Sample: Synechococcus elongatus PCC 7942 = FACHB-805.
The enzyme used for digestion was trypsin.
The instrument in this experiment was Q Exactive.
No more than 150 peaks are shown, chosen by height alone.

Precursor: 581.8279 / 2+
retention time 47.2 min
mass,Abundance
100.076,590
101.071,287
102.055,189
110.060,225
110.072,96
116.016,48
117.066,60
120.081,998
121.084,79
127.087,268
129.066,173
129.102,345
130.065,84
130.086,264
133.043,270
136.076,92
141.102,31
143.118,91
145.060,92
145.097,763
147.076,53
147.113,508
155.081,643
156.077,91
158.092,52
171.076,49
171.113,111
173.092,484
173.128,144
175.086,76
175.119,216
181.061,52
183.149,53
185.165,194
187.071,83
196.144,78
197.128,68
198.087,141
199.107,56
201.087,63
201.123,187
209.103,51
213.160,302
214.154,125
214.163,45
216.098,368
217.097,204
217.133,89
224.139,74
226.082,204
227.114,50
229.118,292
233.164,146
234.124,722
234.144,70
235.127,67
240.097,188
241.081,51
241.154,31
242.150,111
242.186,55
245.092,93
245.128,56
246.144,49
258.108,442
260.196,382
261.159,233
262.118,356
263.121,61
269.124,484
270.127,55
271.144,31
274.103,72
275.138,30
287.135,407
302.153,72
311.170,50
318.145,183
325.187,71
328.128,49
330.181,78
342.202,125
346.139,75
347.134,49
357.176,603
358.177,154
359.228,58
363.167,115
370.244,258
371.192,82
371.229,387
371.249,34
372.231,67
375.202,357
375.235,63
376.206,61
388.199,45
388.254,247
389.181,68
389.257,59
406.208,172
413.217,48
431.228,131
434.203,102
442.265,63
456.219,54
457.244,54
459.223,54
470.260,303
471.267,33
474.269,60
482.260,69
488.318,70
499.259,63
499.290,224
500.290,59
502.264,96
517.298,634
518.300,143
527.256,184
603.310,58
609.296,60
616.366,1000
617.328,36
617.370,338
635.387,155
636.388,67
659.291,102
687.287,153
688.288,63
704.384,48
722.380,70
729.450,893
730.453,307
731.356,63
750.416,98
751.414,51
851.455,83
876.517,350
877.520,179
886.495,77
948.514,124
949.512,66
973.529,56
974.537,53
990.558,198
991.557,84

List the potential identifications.
1) ATNFLVEQIK | secure, 99%

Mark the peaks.
101.071 imm(Q) | 102.055 imm(E) | 120.081 imm(F) | 121.084 imm(F) isotope | 129.102 y_1-H2O | 130.086 y_1-NH3 | 145.097 a_2 | 147.113 y_1 | 155.081 b_2-H2O | 173.092 b_2 | 185.165 internal LV-CO | 198.087 internal TN-H2O | 201.123 internal VE-CO | 213.160 internal LV | 214.154 internal QI-CO | 214.163 internal LV isotope | 216.098 internal TN | 229.118 internal VE | 233.164 internal FL-CO | 234.124 internal NF-CO | 235.127 internal NF-CO isotope | 240.097 internal EQ-H2O | 242.150 internal QI | 242.186 y_2-H2O | 258.108 internal EQ | 260.196 y_2 | 261.159 internal FL | 262.118 internal NF | 263.121 internal NF isotope | 269.124 b_3-H2O | 270.127 b_3-H2O isotope | 287.135 b_3 | 342.202 internal LVE | 357.176 internal VEQ | 358.177 internal VEQ isotope | 363.167 internal TNF | 370.244 y_3-H2O | 371.192 internal EQI | 371.229 y_3-NH3 | 371.249 y_3-H2O isotope | 372.231 y_3-NH3 isotope | 375.202 internal NFL | 376.206 internal NFL isotope | 388.254 y_3 | 389.257 y_3 isotope | 406.208 a_4 | 434.203 b_4 | 470.260 internal LVEQ | 471.267 internal LVEQ isotope | 474.269 internal NFLV | 499.290 y_4-H2O | 500.290 y_4-H2O isotope | 517.298 y_4 | 518.300 y_4 isotope | 616.366 y_5 | 617.370 y_5 isotope | 729.450 y_6 | 730.453 y_6 isotope | 876.517 y_7 | 877.520 y_7 isotope | 973.529 y_8-NH3 | 974.537 y_8-NH3 isotope | 990.558 y_8 | 991.557 y_8 isotope

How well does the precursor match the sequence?
We calculate m/z 581.8270, so the error is +1.6 ppm.

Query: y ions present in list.
y1, y2, y3, y4, y5, y6, y7 and y8.

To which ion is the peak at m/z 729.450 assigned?
Peak at m/z 729.450, assigned y_6: the last 6 residues (LVEQIK), charge 1+.

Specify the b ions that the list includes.
b2, b3 and b4.